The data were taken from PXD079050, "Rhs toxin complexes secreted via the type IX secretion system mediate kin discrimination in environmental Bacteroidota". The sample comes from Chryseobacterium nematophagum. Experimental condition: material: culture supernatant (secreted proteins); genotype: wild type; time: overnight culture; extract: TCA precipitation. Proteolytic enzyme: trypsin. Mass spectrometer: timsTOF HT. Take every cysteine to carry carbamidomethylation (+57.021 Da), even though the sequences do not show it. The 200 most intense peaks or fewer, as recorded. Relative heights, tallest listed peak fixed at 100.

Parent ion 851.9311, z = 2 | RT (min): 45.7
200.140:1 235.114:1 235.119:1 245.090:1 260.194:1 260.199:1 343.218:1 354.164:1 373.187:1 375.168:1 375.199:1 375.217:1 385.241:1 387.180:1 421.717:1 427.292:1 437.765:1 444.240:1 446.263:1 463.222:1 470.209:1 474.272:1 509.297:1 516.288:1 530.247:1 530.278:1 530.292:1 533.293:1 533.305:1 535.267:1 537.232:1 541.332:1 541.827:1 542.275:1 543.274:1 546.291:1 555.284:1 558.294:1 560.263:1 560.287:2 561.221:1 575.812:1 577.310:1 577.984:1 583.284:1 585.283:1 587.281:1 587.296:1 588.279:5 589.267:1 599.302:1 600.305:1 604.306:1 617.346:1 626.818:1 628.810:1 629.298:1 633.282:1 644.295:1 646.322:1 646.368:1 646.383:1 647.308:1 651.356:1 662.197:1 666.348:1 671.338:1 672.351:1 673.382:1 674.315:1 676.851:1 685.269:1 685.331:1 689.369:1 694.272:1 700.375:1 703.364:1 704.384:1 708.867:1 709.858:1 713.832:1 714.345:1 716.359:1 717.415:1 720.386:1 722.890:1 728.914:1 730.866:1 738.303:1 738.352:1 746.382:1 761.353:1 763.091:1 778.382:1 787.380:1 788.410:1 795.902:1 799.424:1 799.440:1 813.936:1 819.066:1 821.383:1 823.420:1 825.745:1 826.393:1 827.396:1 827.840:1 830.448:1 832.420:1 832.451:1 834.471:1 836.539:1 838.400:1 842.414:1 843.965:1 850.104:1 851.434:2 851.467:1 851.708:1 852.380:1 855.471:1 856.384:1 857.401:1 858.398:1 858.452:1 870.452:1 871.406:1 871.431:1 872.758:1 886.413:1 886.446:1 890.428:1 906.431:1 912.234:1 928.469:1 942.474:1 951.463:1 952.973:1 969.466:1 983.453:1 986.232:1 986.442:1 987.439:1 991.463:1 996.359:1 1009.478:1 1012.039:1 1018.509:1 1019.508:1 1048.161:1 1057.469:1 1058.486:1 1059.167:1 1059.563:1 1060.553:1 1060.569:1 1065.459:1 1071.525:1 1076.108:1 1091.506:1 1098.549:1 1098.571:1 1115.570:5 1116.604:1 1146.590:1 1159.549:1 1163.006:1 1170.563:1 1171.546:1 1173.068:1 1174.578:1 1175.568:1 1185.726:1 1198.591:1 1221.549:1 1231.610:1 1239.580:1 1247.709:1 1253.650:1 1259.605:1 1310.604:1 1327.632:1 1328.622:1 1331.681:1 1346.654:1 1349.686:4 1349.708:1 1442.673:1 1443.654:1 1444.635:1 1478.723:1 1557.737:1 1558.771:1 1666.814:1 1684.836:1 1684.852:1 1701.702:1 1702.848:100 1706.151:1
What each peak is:
m/z 260.199: y(2) +LK
m/z 446.263: y(4) +AD
m/z 533.293: y(5) +S
m/z 646.383: y(6) +L
m/z 717.415: y(7) +A
m/z 1115.570: y(10) +PWD
m/z 558.294: y(10)^2+
m/z 626.818: y(11)^2+ +H
m/z 1349.686: y(12) +P
m/z 1478.723: y(13) +E
m/z 354.164: b(3) +(-17.03)-QLE
m/z 588.279: b(5) +PH
m/z 685.331: b(6) +P
m/z 871.406: b(7) +W
m/z 986.442: b(8) +D
m/z 1057.469: b(9) +A
m/z 1170.563: b(10) +L
m/z 629.298: b(11)^2+ +S
m/z 1443.654: b(13) +AD
m/z 1098.549: y(10)-NH3
m/z 1331.681: y(12)-H2O
m/z 730.866: y(13)-H2O^2+
m/z 1239.580: b(11)-H2O
m/z 560.287: a(5)
m/z 1702.848: prec
m/z 987.439: b(8) M+1
Top candidate: (-17.03)-QLEPHPWDALSADLK
Conf.: 90%
Modified residues: cyclisation to pyroglutamate on the N-terminus
Theoretical neutral mass: 1701.8362 Da
Error: +6.7 ppm
Share of listed intensity explained: 76%
Cleavages seen: 11 of 14
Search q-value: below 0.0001
From protein: Small ribosomal subunit protein bS1 (D1631_12990, A0A3M7L991)
Species: Chryseobacterium nematophagum
Measured neutral mass: 1701.848 Da
Order not shown by the fragments: Q1-L2, A12-D13, L14-K15